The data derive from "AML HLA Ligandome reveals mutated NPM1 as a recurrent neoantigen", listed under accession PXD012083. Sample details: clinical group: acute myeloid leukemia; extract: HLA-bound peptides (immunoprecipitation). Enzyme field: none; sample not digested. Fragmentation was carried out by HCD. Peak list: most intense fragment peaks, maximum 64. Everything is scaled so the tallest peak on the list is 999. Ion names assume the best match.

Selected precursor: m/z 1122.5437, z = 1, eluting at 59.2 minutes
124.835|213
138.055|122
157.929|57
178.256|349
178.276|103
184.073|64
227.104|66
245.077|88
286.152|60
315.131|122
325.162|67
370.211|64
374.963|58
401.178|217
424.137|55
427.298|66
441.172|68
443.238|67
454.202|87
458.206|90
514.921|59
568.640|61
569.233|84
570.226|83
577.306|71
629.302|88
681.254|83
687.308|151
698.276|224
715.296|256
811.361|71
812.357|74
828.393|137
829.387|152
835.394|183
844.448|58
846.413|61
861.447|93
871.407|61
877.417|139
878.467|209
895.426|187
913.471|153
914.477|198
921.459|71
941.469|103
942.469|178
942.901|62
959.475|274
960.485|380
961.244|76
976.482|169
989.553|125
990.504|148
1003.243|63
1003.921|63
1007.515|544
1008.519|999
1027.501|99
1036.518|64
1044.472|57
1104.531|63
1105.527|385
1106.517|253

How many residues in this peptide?
It contains 9 residues.

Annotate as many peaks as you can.
878.467  y7
1007.515  y8
245.077  b2
401.178  b3
458.206  b4
715.296  b6
828.393  b7
941.469  b8
861.447  y7-NH3
990.504  y8-NH3
441.172  b4-NH3
569.233  b5-NH3
698.276  b6-NH3
811.361  b7-NH3
687.308  a6
913.471  a8
1104.531  precursor-H2O
1105.527  precursor-NH3
315.131  GQE internal

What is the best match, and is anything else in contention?
DERGQELIY (prob. 99%)

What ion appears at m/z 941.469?
Ion: b8. m/z: 941.469. Corresponds to the first 8 residues (DERGQELI), charge 1+.

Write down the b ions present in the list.
b2, b3, b4, b6, b7 and b8.

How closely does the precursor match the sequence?
theoretical_mz=1122.5426; error=+1.0 ppm.